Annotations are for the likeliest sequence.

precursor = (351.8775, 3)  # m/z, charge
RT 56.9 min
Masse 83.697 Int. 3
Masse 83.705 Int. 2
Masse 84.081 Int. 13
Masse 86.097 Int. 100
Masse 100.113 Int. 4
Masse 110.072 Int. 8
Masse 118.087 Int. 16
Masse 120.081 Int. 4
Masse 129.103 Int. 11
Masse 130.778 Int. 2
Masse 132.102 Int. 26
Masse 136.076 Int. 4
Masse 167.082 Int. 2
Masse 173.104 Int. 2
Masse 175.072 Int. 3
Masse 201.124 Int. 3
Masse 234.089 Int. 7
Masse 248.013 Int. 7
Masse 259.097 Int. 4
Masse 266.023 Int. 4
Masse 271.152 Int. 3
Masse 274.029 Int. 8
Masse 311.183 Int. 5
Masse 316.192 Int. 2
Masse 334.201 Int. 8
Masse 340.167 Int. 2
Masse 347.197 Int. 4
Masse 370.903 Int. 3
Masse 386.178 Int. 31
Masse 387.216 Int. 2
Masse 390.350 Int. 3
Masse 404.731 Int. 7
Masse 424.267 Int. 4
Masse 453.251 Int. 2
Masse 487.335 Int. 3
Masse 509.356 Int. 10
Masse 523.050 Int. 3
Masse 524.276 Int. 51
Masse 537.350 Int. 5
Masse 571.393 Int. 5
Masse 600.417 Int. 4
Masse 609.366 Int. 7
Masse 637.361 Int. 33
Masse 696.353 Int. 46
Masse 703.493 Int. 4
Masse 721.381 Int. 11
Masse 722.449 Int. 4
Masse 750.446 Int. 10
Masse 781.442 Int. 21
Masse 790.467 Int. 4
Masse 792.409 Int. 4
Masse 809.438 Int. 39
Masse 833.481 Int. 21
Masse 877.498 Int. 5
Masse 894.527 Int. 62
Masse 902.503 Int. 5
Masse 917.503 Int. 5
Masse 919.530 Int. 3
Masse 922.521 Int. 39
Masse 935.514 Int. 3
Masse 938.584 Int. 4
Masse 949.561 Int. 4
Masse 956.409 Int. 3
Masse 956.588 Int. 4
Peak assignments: y1 at 132.102 | y5 at 571.393 | b2 at 271.152 | b3 at 386.178 | b6 at 696.353 | b7 at 809.438 | b8 at 922.521 | b6-NH3++ at 340.167 | b7-NH3 at 792.409 | b8-NH3++ at 453.251 | a7 at 781.442 | a8 at 894.527 | int PGR at 311.183 | int PGRL at 424.267 | int PGRLI at 537.350 | imm. L/I at 86.097
Shortlist:
#1 NRDPGRLIL (99%)
Mods: none
Formula: C45H80N16O13
Theoretical neutral mass: 1052.6091 Da
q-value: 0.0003
Species: Homo sapiens
Residues whose order the peaks leave open: N1-R2, G5-R6

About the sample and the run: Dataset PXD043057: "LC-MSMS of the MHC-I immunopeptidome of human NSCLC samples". organism=Homo sapiens. The workflow contained no protease digestion step. The instrument in this experiment was orbitrap.